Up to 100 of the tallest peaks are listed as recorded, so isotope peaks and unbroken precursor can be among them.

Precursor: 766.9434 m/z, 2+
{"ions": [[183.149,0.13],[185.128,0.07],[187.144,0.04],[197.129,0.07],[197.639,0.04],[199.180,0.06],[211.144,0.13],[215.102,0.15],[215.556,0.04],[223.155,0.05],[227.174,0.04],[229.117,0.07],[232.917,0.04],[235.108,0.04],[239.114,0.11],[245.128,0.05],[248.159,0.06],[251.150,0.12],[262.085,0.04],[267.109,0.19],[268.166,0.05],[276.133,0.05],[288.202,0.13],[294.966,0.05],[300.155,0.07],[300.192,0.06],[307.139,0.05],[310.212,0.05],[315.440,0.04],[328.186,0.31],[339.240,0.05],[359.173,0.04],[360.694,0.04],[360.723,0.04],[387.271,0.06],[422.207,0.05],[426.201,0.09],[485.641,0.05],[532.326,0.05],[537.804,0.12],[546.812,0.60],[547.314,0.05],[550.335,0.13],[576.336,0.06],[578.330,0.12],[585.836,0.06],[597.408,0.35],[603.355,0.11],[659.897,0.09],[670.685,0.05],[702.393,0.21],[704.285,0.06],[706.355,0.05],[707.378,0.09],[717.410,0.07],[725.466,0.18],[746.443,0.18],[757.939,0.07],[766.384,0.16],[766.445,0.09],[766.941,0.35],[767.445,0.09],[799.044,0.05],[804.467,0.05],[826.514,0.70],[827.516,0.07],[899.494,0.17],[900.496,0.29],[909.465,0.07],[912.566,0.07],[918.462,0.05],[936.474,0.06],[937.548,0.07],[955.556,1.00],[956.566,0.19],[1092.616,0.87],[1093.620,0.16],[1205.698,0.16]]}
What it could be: {"VDLLHETQPLVLR": "99%"}
Modified residues: none
Precursor mass error: +0.0 ppm
Explained intensity: 72%
Bond coverage: 10 of 12
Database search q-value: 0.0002
Protein: Alcohol dehydrogenase, zinc-containing (CT1275, Q8KCY2)
Specificity: one end was not made by the enzyme
Interpreted peaks: 955.556 (y8) | 1092.616 (y9) | 826.514 (y7) | 546.812 (y9++) | 597.408 (y5) | 766.941 (precursor++) | 328.186 (b3) | 956.566 (y8 13C) | 267.109 (internal HE) | 725.466 (y6) | 1205.698 (y10) | 1093.620 (y9 13C) | 215.102 (b2) | 288.202 (y2) | 183.149 (internal PL-CO) | 550.335 (a5) | 211.144 (internal PL) | 578.330 (b5) | 251.150 (internal LH) | 537.804 (y9-H2O++) | 603.355 (y10++) | 239.114 (internal HE-CO) | 767.445 (precursor++ 13C) | 707.378 (b6) | 659.897 (y11++) | 229.117 (internal DL) | 937.548 (y8-H2O) | 757.939 (precursor-H2O++) | 717.410 (y12++) | 827.516 (y7 13C) | 300.192 (a3) | 936.474 (b8) | 387.271 (y3) | 199.180 (internal LL-CO) | 310.212 (internal PLV) | 547.314 (y9++ 13C) | 918.462 (b8-H2O) | 223.155 (internal LH-CO) | 227.174 (internal LL)

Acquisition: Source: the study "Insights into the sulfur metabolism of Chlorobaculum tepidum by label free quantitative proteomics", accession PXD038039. Sampled organism(s): Chlorobaculum tepidum TLS. Recorded for this sample: material: whole cell lysate; time: 40 hours post incubation. Proteins were cut into peptides with trypsin. These are HCD spectra.